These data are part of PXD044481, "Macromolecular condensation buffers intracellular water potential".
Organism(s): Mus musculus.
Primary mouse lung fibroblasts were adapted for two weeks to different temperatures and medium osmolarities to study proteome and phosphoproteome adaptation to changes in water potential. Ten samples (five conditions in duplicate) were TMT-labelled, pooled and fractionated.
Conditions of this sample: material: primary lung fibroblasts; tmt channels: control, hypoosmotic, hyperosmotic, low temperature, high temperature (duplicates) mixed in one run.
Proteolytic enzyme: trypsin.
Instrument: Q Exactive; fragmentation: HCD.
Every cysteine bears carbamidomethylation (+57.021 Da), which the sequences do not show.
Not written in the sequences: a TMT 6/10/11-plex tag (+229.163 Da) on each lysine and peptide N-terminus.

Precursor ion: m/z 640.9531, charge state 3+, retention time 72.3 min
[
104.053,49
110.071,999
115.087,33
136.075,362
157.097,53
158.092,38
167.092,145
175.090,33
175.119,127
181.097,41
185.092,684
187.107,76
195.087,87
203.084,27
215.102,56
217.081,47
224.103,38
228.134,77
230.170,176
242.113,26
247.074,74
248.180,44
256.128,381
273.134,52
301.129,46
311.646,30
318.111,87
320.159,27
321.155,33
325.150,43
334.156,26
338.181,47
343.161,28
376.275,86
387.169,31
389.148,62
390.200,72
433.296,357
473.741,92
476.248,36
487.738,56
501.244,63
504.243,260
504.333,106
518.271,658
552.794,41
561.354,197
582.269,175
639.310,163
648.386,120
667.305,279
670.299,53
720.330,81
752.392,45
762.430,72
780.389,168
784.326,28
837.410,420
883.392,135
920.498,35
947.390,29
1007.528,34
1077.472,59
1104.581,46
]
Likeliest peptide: CNYLGHYSDPM[+15.9949]YR
P(correct): 99%
Mods: oxidation on M11 | Formula: C81[13C]4H122N21[15N]O25S2 | Calculated monoisotopic mass: 1919.8497 Da | Matched intensity: 60% | Bond coverage: 10 of 12 | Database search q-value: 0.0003 | Protein: Thrombospondin-1 (Thbs1, P35441) | Protein positions: 663-675 | Organism: Mus musculus | Observed mass: 1919.837 Da | Order not fixed by the main ion series: S8-D9, P10-M11
Peak identities:
imm M	104.05
imm H	110.07
imm Y	136.08
y1-NH3	158.09
int. GH-CO	167.09
y1	175.12
int. GH	195.09
whole tag	230.17
int. HY-CO	273.13
int. HY	301.13
y2-NH3	321.16
y2	338.18
b1	390.20
a2	476.25
b6++	487.74
b2	504.24
y4-CH4SO	518.27
y4	582.27
a3	639.31
b3	667.31
b9++	670.30
y6-CH4SO	720.33
a4	752.39
b4	780.39
y6	784.33
b5	837.41
y7-CH4SO	883.39
y7	947.39
y9-CH4SO	1077.47